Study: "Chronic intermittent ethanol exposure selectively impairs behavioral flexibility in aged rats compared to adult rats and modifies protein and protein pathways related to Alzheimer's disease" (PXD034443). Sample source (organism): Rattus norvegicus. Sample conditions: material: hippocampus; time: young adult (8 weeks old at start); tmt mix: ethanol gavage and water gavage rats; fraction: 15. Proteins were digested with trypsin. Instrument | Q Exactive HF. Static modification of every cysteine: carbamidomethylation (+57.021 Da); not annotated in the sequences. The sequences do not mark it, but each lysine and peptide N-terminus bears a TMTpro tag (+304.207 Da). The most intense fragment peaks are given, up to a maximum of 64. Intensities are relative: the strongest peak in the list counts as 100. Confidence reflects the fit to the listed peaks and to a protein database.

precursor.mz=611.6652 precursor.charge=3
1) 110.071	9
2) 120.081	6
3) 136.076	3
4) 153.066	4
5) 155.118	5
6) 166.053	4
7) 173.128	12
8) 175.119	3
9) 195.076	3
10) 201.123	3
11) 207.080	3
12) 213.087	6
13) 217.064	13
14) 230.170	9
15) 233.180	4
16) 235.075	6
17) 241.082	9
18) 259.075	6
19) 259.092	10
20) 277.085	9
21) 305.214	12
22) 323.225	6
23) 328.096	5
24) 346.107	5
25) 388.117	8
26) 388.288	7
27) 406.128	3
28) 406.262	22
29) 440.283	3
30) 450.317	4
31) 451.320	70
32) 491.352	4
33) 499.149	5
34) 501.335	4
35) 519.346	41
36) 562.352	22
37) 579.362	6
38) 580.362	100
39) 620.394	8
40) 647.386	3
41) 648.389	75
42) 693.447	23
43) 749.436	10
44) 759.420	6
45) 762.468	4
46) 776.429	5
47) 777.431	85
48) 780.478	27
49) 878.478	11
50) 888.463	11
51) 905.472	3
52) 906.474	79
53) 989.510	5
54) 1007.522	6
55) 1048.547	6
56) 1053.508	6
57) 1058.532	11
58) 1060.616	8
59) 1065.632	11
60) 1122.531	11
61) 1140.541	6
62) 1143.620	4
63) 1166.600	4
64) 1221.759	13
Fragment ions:
m/z 451.320: y1
m/z 580.362: y2
m/z 693.447: y3
m/z 780.478: y4
m/z 406.262: b1
m/z 519.346: b2
m/z 648.389: b3
m/z 777.431: b4
m/z 906.474: b5
m/z 1053.508: b6
m/z 1140.541: b7
m/z 562.352: y2-H2O
m/z 762.468: y4-H2O
m/z 501.335: b2-H2O
m/z 759.420: b4-H2O
m/z 888.463: b5-H2O
m/z 989.510: b6-CH4SO
m/z 1122.531: b7-H2O
m/z 491.352: a2
m/z 620.394: a3
m/z 749.436: a4
m/z 878.478: a5
m/z 173.128: int(SL-CO)
m/z 201.123: int(SL)
m/z 207.080: int(M(ox)S-CO)
m/z 217.064: int(M(ox)S-H2O)
m/z 235.075: int(M(ox)S)
m/z 241.082: int(EE-H2O)
m/z 259.075: int(EM(ox)-H2O)
m/z 259.092: int(EE)
m/z 277.085: int(EM(ox))
m/z 388.117: int(EEM(ox)-H2O)
m/z 406.128: int(EEM(ox))
m/z 305.214: intact tag
Likeliest peptide: TLEEEM(ox)SLEK
Probability: 0.99
Other contenders: none in contention
Mods: oxidation on M6 | Share of listed intensity explained: 81% | Bond coverage: 9 of 9 | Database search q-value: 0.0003 | Species: Rattus norvegicus | Neutral mass: 1831.974 Da